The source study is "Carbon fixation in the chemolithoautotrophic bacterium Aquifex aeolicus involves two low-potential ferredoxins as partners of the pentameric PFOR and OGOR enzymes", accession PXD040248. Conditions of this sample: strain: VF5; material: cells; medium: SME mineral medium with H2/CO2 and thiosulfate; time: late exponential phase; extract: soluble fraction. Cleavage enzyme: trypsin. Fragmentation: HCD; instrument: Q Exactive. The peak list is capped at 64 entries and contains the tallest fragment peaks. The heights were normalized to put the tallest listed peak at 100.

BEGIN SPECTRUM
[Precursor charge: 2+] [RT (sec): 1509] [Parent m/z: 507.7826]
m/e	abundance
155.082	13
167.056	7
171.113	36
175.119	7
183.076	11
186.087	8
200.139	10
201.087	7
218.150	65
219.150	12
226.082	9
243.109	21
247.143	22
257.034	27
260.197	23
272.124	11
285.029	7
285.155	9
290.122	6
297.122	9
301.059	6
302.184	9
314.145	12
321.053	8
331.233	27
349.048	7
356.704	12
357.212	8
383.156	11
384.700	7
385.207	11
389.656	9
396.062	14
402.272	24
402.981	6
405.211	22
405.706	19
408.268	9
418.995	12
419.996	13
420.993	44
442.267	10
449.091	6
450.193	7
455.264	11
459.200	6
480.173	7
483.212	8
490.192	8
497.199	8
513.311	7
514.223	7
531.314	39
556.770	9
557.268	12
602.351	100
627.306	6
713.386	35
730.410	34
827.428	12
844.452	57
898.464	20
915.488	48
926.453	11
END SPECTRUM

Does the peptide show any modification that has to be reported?
No modification to report.

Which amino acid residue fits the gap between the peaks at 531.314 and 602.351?
The two peaks differ by 71.037; this matches alanine (A), residue mass 71.037.

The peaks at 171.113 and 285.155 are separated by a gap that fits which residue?
Between the peaks lies a gap of 114.042, matching asparagine (N), for which the residue mass is 114.043.

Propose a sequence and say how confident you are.
VANQAEAIAK - 99%

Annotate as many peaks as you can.
171.113  b2
183.076  int AE-H2O
186.087  int AN
200.139  y2-H2O
201.087  int AE
218.150  y2
243.109  int NQ
272.124  int AEA
285.155  b3
314.145  int ANQ
331.233  y3
356.704  y7-H2O++
385.207  int AEAI
402.272  y4
531.314  y5
602.351  y6
713.386  y7-NH3
730.410  y7
827.428  y8-NH3
844.452  y8
898.464  y9-NH3
915.488  y9

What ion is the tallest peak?
m/z 602.351 is due to y6, that is, the last 6 residues (AEAIAK), charge 1+.

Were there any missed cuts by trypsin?
Missed cleavages: none.

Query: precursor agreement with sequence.
By calculation the m/z is 507.7826, which means an error of +0.1 ppm.